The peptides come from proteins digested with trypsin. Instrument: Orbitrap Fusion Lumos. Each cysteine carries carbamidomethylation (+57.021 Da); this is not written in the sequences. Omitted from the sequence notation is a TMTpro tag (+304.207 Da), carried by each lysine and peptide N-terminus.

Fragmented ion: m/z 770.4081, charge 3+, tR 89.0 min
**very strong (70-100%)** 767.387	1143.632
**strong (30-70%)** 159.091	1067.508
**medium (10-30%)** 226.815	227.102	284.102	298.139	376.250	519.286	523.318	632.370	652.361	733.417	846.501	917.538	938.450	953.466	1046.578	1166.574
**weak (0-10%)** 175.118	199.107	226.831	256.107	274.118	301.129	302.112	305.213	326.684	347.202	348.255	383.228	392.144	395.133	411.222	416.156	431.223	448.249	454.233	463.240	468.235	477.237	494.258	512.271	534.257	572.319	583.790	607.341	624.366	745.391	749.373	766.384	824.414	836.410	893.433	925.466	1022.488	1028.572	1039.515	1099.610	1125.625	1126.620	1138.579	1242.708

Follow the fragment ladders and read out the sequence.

The precursor appears at m/z 770.4081 with charge 3+; its neutral mass is 2308.202 Da.

y series, C-terminal end first, starting from the mass of water plus a proton (19.018):
y1 175.118: +156.100 = R
y3 347.202: +172.084 = a gap (could be A + T, in either order)
y4 448.249: +101.047 = T
y5 519.286: +71.037 = A
y6 632.370: +113.084 = L/I
y7 733.417: +101.047 = T
y8 846.501: +113.084 = L/I
y9 917.538: +71.037 = A
y10 1046.578: +129.040 = E
y11 1143.632: +97.054 = P
y12 1242.708: +99.076 = V
Gap between the last y ion and the whole peptide (MH+): 1066.50 = a gap, left open

We read the b series from the N-terminus, starting from a proton (1.007):
b1 376.250: +375.243 = A with the terminal +304.21
b2 523.318: +147.068 = F
b3 652.361: +129.043 = E
b4 767.387: +115.026 = D
b5 953.466: +186.079 = W
b6 1067.508: +114.042 = N
b7 1166.574: +99.066 = V

Combined: AFEDWNVPEALTLAT<172.084>R. These steps give only the mass of each gap. L is written for L/I.

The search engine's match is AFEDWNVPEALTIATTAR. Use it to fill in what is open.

- TA: calculated 172.085, observed 172.084
Total: 2308.202 Da calculated, 2308.202 Da from the precursor.

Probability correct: 99%
Fragment annotation: 1143.632 y11; 767.387 b4; 159.091 imm. W; 1067.508 b6; 733.417 y7; 917.538 y9; 652.361 b3; 298.139 int PEA; 523.318 b2; 376.250 b1; 953.466 b5; 227.102 int PE; 519.286 y5; 846.501 y8; 632.370 y6; 1046.578 y10; 1166.574 b7; 448.249 y4; 199.107 int PE-CO; 1039.515 a6; 301.129 int WN; 572.319 y11²⁺; 411.222 int PEAL; 749.373 b4-H2O; 925.466 a5; 175.118 y1; 1125.625 y11-H2O; 274.118 int DW-CO; 302.112 int DW; 512.271 int PEALT; 1242.708 y12; 347.202 y3; 624.366 a3; 1138.579 a7; 416.156 int DWN; 305.213 whole tag; 348.255 a1; 1028.572 y10-H2O; 431.223 y4-NH3; 392.144 int FED